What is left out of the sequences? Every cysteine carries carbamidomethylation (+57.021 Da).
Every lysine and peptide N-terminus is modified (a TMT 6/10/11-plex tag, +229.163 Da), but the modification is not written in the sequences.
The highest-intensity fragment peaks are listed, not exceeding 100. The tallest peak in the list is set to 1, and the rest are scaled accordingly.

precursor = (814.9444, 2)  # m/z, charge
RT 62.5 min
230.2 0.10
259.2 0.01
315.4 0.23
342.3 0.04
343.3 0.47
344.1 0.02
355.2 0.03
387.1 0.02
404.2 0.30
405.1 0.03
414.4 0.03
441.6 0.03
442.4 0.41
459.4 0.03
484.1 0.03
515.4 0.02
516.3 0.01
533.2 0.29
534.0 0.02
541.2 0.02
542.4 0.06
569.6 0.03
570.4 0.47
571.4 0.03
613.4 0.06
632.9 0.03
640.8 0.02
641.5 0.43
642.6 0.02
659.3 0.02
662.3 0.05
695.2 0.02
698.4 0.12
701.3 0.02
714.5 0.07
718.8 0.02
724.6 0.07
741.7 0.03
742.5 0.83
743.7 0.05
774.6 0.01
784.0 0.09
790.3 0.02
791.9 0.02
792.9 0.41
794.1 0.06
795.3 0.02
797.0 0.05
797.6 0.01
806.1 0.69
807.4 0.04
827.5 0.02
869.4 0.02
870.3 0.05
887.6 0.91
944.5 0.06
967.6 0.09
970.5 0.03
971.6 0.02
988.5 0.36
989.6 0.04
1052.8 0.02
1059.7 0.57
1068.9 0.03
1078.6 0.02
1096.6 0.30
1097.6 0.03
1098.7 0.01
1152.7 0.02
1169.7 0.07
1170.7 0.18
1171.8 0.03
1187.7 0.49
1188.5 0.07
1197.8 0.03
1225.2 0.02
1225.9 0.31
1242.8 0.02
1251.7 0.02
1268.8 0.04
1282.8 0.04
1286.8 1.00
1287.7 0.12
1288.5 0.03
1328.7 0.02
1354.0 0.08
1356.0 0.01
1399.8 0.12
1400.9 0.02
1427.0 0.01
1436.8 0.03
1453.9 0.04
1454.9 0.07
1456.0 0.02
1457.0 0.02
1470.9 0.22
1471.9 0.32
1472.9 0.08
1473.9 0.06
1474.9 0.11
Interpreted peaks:
  315.4 a1
  343.3 b1
  404.2 y4
  405.1 y4 M+1
  414.4 a2
  442.4 b2
  515.4 y5-H2O
  533.2 y5
  542.4 a3
  570.4 b3
  571.4 b3 M+1
  613.4 a4
  641.5 b4
  642.6 b4 M+1
  662.3 y6
  714.5 a5
  724.6 b5-H2O
  742.5 b5
  806.1 precursor-H2O++
  887.6 y8
  967.6 b7
  970.5 y9-H2O
  988.5 y9
  989.6 y9 M+1
  1059.7 y10
  1096.6 b8
  1097.6 b8 M+1
  1169.7 y11-H2O
  1170.7 y11-NH3
  1171.8 y11-NH3 M+1
  1187.7 y11
  1188.5 y11 M+1
  1197.8 a9
  1225.9 b9
  1282.8 b10
  1286.8 y12
  1287.7 y12 M+1
  1354.0 b11
  1436.8 b12-H2O
  1454.9 b12
  1456.0 b12 M+1
First choice: IVQATPQEEGATR (99%)
Mods: only the fixed ones
Elemental formula: C66[13C]4H118N19[15N]O24
Calculated mass: 1627.8732 Da
Backbone bonds with an ion: 11 of 12
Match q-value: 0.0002
From protein: Multidrug resistance-associated protein (PAPYR_10096, A0ABQ8UDV7)
Taxon: Paratrimastix pyriformis
Measured neutral mass: 1627.874 Da

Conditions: The sample under study is from Paratrimastix pyriformis. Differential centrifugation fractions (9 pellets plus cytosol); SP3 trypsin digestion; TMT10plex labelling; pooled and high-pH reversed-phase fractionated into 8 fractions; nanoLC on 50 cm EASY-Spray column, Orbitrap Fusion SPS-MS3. The sample: material: cells; tmt channels: differential centrifugation subcellular fractions (LOPIT). Proteins were cut into peptides with trypsin. Spectra were acquired by CID fragmentation; the instrument was Orbitrap Fusion. Low-resolution MS/MS; allow 0.5 m/z on fragment masses.